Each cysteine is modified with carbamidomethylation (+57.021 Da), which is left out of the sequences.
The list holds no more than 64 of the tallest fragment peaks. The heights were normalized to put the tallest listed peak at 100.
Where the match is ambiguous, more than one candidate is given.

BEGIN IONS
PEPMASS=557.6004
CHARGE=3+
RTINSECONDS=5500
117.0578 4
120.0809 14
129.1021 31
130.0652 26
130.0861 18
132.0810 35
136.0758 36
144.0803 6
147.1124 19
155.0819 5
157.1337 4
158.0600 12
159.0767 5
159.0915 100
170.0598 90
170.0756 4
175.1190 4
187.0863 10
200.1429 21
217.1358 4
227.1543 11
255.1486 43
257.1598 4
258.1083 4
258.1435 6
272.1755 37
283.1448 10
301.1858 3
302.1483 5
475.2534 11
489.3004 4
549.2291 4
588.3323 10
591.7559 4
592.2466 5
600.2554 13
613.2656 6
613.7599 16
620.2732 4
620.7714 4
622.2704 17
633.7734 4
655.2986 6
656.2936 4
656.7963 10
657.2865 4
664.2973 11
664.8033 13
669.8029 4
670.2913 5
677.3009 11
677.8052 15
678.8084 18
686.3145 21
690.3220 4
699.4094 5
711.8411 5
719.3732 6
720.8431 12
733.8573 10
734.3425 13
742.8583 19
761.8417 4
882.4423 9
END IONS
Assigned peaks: 147.11: y1 +K | 489.30: y4 +TIQ | 686.31: y12++ | 742.86: y13++ +L | 129.10: y1-H2O | 130.09: y1-NH3 | 257.16: y2-H2O | 258.14: y2-NH3 | 620.77: y10-NH3++ | 677.30: y12-H2O++ | 677.81: y12-NH3++ | 733.86: y13-H2O++ | 734.34: y13-NH3++ | 272.18: a2 | 159.09: imm W
Suggested sequence: WLGGTLTNWDTIQK plus a calcium ion in place of two protons (+37.947 Da), site not determined
Certainty: 0.40
Other candidates: something else (0.60)

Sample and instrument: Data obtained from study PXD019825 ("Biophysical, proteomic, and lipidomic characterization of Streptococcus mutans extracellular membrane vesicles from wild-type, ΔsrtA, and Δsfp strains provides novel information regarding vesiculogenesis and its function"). Sample species: Streptococcus mutans serotype C. Sample details: material: cytoplasmic membrane; medium: Terleckyj defined medium; genotype: srtA deletion. The proteins were cleaved with trypsin. Instrument: Q Exactive HF.